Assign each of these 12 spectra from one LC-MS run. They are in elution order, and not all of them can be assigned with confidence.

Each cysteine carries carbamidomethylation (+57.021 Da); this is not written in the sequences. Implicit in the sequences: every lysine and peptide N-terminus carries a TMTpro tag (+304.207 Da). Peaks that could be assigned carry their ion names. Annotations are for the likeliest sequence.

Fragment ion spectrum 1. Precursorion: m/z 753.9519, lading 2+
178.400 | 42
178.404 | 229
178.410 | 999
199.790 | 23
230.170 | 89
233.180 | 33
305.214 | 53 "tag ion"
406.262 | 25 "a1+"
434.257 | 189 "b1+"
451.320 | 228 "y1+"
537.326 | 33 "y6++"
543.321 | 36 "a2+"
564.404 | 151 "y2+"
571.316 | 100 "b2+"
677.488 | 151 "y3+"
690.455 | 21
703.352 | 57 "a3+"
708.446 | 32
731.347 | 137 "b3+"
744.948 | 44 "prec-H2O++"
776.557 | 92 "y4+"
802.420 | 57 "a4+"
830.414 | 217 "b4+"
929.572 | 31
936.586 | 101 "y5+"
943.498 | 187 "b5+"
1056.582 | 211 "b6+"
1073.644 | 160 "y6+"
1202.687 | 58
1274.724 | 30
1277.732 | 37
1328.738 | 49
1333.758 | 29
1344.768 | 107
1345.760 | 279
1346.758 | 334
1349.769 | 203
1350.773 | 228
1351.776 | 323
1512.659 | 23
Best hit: EHCVLLK [99%]
Taxon: Homo sapiens
Measured neutral mass: 1505.889 Da

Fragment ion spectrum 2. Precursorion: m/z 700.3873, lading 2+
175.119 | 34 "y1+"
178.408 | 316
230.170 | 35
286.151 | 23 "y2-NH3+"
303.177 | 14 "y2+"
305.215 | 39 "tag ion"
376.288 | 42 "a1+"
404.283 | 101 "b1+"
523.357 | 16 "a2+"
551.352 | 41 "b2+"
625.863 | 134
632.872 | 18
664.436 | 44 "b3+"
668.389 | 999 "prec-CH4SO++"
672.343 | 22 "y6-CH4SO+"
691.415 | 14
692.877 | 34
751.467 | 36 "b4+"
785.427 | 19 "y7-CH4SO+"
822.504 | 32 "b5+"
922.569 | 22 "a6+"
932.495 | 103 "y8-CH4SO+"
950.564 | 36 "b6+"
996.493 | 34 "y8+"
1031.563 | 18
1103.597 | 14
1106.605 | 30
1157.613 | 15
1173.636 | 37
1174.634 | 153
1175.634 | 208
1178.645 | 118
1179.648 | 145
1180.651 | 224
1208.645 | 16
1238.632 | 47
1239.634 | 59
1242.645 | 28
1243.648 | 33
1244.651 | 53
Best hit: VFLSAQM(+15.99)QR [90%]
Taxon: Homo sapiens
Measured neutral mass: 1398.760 Da

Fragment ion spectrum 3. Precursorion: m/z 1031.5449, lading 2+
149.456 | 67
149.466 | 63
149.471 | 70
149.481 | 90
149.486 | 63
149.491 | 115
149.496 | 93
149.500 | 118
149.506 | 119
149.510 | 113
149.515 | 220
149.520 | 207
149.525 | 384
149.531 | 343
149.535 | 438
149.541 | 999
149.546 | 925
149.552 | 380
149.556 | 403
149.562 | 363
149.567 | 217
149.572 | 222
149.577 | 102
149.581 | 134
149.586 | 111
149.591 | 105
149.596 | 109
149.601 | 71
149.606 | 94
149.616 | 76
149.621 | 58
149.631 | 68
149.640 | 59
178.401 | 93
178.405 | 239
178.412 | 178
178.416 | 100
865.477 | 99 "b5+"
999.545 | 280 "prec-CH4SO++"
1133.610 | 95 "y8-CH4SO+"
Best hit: SLCLSPSEASQM(+15.99)K [60%]
Measured neutral mass: 2061.075 Da

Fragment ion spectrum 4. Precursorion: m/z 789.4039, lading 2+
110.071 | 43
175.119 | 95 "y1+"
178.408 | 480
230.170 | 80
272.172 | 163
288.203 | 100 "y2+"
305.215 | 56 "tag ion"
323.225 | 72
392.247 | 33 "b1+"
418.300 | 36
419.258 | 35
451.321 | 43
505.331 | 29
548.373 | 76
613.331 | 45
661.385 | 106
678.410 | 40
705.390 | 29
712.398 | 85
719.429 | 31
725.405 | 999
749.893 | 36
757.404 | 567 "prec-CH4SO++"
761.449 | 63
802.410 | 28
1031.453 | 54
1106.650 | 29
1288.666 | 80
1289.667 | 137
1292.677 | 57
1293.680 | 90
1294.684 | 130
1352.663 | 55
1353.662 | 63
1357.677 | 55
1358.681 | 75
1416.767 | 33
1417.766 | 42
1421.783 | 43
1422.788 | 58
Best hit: SAM(+15.99)M(+15.99)YIQELR [90%]
Taxon: Homo sapiens
Measured neutral mass: 1576.793 Da

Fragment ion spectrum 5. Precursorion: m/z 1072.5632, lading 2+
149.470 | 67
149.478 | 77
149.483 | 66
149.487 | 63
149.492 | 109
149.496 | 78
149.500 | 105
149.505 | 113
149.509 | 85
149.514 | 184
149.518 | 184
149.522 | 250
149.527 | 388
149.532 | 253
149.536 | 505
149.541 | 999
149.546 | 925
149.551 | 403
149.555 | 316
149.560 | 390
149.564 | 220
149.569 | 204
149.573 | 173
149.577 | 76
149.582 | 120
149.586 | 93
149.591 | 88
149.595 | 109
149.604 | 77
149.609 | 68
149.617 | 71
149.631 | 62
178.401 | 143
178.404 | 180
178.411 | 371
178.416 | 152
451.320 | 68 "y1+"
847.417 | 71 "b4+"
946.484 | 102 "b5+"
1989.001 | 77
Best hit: YESYVQTGCTSLK [90%]
Taxon: Homo sapiens
Measured neutral mass: 2143.112 Da

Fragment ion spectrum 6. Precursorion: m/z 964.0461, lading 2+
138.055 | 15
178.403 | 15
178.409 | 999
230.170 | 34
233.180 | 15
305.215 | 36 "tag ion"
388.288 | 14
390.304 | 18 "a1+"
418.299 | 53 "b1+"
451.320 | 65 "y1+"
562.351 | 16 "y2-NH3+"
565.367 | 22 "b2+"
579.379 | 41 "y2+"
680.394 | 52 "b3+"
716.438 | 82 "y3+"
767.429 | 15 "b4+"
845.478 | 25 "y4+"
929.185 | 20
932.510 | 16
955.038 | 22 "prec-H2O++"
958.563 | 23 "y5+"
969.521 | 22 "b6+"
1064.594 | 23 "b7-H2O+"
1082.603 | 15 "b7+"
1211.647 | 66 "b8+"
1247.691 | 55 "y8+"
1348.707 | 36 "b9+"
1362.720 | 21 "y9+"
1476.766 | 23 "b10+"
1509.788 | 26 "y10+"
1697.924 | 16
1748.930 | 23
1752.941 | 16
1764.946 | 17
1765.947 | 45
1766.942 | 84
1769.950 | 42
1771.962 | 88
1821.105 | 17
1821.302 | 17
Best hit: LFDSTTLEHQK [99%]
Taxon: Homo sapiens
Measured neutral mass: 1926.078 Da

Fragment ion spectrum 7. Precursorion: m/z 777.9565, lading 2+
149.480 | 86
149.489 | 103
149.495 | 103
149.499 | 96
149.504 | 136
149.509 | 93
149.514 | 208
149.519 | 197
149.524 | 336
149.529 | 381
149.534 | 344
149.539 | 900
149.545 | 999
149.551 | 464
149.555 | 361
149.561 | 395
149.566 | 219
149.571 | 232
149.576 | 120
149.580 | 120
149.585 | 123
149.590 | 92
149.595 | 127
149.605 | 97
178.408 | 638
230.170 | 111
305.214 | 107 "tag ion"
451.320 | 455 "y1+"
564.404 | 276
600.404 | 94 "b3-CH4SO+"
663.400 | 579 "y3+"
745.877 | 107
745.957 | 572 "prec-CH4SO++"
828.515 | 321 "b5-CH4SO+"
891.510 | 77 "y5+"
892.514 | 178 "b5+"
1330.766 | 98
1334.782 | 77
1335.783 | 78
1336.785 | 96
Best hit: M(+15.99)LVIDPDK [90%]
Taxon: Homo sapiens
Measured neutral mass: 1553.898 Da

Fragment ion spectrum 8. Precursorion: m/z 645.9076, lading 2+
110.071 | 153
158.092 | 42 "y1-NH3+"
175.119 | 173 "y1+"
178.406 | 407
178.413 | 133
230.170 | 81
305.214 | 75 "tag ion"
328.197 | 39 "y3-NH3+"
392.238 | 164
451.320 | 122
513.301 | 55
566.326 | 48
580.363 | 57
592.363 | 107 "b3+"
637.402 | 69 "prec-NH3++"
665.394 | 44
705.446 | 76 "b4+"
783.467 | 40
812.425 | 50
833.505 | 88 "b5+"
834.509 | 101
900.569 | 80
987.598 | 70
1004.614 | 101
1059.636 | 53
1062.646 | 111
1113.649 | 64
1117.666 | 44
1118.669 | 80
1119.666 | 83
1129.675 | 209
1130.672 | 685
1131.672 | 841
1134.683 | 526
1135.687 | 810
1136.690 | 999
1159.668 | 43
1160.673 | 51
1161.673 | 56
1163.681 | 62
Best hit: STVLQLGIR [90%]
Taxon: Homo sapiens
Measured neutral mass: 1289.801 Da

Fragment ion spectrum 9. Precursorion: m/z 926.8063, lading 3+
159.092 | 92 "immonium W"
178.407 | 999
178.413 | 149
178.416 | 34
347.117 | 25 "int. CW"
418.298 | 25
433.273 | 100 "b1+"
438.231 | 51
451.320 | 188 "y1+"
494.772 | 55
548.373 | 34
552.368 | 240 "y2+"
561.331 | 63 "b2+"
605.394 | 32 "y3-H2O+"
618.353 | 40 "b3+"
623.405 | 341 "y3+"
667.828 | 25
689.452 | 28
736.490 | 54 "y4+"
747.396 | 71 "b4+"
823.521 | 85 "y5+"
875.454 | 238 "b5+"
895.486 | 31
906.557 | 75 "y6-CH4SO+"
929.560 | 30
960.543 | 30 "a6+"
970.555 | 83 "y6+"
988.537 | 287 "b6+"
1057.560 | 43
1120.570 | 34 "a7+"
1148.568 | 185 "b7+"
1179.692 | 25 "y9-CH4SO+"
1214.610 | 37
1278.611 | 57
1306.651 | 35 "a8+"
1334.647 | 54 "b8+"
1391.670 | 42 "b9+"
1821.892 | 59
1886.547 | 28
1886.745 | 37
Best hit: QQGEQICWGGSSSVM(+15.99)SLATK [99%]
Taxon: Homo sapiens
Measured neutral mass: 2777.397 Da

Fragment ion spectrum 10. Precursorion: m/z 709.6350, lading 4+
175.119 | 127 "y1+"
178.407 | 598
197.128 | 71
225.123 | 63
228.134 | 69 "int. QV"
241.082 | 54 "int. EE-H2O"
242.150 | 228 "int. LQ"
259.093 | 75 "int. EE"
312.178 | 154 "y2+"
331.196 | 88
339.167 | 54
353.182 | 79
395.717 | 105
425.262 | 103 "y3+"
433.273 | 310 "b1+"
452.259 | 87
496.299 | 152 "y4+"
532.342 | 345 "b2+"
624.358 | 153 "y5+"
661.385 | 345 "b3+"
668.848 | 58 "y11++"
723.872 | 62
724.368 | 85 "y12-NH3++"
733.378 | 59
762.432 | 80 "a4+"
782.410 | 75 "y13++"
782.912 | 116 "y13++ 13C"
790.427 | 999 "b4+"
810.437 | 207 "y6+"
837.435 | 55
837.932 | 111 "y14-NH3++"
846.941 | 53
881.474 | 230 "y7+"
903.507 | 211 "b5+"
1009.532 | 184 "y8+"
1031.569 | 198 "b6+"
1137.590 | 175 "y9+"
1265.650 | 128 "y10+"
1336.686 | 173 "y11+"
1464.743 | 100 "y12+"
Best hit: QVEELQLQVQAQQQAWQALHR [99%]
Taxon: Homo sapiens
Measured neutral mass: 2834.511 Da

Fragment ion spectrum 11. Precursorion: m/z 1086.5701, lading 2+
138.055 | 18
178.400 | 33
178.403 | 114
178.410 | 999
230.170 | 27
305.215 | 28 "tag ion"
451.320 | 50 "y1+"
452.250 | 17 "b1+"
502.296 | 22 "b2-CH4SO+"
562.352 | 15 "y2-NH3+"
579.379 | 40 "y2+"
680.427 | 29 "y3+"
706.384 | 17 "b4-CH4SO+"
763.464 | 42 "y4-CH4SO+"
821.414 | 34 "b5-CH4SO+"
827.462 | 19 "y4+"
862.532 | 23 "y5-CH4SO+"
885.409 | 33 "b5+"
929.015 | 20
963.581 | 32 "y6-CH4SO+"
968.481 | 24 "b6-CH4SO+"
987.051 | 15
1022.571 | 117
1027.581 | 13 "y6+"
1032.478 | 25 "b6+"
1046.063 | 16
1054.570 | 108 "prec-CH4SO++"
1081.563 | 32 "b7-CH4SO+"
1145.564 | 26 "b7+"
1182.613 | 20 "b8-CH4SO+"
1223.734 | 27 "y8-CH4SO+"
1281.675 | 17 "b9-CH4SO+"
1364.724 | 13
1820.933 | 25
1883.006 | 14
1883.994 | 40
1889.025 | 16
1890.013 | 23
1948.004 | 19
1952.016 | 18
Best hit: M(+15.99)NFGDFLTVM(+15.99)TQK [90%]
Taxon: Homo sapiens
Measured neutral mass: 2171.126 Da

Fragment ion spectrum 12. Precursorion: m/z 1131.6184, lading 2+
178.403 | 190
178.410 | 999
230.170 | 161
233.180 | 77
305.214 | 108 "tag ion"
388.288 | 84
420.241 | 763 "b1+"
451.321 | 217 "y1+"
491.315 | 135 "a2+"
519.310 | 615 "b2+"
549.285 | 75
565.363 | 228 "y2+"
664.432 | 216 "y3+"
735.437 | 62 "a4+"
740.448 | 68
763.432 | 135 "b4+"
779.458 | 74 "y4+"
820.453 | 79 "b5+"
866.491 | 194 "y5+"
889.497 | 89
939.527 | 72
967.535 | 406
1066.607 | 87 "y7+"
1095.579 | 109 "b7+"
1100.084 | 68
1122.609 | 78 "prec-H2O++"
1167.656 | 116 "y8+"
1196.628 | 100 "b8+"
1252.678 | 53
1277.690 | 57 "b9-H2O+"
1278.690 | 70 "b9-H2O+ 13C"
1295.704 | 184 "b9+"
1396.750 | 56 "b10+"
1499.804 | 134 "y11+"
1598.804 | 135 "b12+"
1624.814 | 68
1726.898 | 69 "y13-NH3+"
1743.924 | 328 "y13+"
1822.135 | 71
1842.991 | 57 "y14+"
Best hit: DVPFGFQTVTSDVNK [99%]
Taxon: Homo sapiens
Measured neutral mass: 2261.222 Da

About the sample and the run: Origin (species): Homo sapiens. Conditions of this sample: strain: HCT116; material: cell lysate; extract: soluble fraction after 48-58 °C heat gradient; multiplexed treatments: water control, O-acetyl-ADP-ribose, ADP-ribose, nicotinamide, NAD, AMP (1 mM each). Protein cleavage by trypsin. The measurements used Orbitrap Fusion Lumos as the mass spectrometer and HCD for fragmentation.